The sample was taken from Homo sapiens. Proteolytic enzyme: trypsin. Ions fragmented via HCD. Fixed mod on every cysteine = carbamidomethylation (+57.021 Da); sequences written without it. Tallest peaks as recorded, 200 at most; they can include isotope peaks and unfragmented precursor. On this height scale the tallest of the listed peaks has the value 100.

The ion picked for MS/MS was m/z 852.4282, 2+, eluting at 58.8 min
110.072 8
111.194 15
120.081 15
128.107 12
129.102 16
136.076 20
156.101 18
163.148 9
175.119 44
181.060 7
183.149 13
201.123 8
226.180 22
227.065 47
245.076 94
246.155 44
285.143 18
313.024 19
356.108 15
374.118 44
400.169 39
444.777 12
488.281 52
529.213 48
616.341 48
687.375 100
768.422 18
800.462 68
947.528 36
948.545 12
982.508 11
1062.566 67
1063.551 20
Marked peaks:
ion	m/z
imm. F	120.081
a1	128.107
b1	156.101
y1	175.119
int. ED-H2O	227.065
int. ED	245.076
y2	246.155
b2	285.143
int. EDE-H2O	356.108
int. EDE	374.118
b3	400.169
y4	488.281
b4	529.213
y5	616.341
y6	687.375
y7	800.462
y8	947.528
y9	1062.566
Top candidate: [Acetyl]-LEDEIDFLAQELAR (99%)
Mass error: +0.3 ppm; Intensity explained: 79%; Protein's organism: Homo sapiens; Residues the ladder does not order: E11-L12